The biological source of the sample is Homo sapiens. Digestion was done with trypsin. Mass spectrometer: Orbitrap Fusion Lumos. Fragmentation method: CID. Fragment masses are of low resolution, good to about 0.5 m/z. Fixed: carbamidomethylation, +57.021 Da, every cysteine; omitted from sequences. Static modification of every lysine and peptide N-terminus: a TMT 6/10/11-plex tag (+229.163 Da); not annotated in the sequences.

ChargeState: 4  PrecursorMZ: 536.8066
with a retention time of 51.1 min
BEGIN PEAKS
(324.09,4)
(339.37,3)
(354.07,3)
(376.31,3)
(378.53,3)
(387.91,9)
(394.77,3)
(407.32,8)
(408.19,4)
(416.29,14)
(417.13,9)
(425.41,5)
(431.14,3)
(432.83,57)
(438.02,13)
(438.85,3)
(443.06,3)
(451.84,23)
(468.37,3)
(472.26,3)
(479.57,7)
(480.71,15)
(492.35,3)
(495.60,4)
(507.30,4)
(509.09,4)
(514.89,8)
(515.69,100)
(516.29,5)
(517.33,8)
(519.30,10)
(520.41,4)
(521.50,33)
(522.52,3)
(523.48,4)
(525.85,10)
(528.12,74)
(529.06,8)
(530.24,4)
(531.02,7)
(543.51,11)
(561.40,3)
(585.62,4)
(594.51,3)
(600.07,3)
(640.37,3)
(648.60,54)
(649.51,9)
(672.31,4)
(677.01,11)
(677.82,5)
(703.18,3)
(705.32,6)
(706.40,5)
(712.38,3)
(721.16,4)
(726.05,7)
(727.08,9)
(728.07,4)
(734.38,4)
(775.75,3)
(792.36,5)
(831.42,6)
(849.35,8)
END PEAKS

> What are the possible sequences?
ESTGTSGPLQRPQLSK [0.99]

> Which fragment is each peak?
376.31 y1; 432.83 y9+++; 451.84 y10+++; 480.71 y11+++; 519.30 a3; 521.50 b9-H2O++; 543.51 y7++; 648.60 y9++; 677.01 y10++; 705.32 b5; 792.36 b6; 849.35 b7